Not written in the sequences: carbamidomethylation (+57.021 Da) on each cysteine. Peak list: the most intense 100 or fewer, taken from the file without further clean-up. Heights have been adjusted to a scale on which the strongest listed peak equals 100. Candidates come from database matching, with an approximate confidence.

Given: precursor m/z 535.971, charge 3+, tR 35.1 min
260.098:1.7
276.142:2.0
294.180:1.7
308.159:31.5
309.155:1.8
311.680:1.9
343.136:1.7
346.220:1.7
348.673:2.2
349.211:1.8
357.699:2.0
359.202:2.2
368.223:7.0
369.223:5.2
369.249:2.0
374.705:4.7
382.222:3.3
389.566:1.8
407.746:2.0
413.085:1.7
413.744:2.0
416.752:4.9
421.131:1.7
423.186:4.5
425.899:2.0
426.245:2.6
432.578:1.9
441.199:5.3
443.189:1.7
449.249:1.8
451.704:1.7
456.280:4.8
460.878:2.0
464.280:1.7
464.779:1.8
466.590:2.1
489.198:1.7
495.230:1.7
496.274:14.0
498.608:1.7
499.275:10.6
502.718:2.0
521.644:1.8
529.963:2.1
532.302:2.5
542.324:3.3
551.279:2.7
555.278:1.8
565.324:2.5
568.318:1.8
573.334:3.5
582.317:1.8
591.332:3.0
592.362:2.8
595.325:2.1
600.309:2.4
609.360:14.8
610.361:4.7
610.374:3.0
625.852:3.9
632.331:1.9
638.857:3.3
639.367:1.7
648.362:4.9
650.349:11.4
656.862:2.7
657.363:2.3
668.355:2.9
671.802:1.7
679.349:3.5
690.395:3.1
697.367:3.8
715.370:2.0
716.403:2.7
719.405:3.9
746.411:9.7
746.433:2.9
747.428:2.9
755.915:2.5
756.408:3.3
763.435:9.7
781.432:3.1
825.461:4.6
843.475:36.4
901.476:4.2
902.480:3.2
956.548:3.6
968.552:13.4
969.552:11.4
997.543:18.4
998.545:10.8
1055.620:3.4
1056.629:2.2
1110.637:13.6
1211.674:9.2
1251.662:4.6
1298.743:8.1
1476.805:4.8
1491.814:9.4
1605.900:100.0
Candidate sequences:
- LPD[Dehydrated]DKVIPHLTTFK 0.70
Observed mass: 1604.891 Da
Matched peaks: 276.142 -> b5++, 294.180 -> y2, 308.159 -> b3, 382.222 -> b7++, 423.186 -> b4, 449.249 -> int(PHLT), 456.280 -> int(DKVI), 496.274 -> y4, 499.275 -> b9++, 529.963 -> precursor-H2O+++, 551.279 -> b5, 592.362 -> y10++, 609.360 -> y5, 610.361 -> y5 M+1, 632.331 -> b6-H2O, 650.349 -> b6, 656.862 -> b12++, 657.363 -> b12++ M+1, 697.367 -> int(PHLTTF), 746.411 -> y6, 763.435 -> b7, 825.461 -> y7-H2O, 843.475 -> y7, 956.548 -> y8, 969.552 -> a9, 997.543 -> b9, 998.545 -> b9 M+1, 1055.620 -> y9, 1056.629 -> y9 M+1, 1110.637 -> b10, 1211.674 -> b11, 1298.743 -> y11, 1605.900 -> precursor

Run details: The sample was prepared from Caulobacter vibrioides NA1000. The sample: strain: NA1000; material: whole cells. Enzyme: trypsin. Tandem mass spectra were obtained on timsTOF Pro.